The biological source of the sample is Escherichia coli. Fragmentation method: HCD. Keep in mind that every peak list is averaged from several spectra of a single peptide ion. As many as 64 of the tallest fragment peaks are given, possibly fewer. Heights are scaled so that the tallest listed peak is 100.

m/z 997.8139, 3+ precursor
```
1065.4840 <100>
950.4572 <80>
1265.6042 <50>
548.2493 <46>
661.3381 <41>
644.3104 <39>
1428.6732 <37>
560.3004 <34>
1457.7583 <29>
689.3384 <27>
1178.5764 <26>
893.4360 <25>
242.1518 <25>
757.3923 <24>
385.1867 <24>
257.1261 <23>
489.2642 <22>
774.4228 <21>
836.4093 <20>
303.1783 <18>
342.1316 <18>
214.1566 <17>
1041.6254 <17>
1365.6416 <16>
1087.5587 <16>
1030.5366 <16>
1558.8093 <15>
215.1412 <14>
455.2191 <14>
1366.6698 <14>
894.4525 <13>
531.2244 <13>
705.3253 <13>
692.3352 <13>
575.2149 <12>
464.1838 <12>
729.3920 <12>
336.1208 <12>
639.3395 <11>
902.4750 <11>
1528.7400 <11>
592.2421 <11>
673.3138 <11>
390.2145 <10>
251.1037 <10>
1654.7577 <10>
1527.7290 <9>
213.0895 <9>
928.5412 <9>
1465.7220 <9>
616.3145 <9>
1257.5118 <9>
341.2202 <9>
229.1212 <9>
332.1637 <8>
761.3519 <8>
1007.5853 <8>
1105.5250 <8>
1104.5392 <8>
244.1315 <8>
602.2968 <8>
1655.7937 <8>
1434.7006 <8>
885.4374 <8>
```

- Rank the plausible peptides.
  [Carbamidomethyl]-GAAQYLLQQGYDVVYSIDGGFEAWQR (prob. 99%)

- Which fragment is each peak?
  303.1783 y2
489.2642 y3
560.3004 y4
689.3384 y5
836.4093 y6
893.4360 y7
950.4572 y8
1065.4840 y9
1178.5764 y10
1265.6042 y11
1428.6732 y12
1527.7290 y13
257.1261 b3
385.1867 b4
548.2493 b5
661.3381 b6
774.4228 b7
902.4750 b8
1030.5366 b9
1087.5587 b10
1365.6416 b12
531.2244 b5-NH3
644.3104 b6-NH3
757.3923 b7-NH3
885.4374 b8-NH3
214.1566 internal-LQ-CO
229.1212 internal-ID
242.1518 internal-LQ
251.1037 internal-YS
336.1208 internal-GYD
464.1838 internal-QGYD
894.4525 y7 M+1
1528.7400 y13 M+1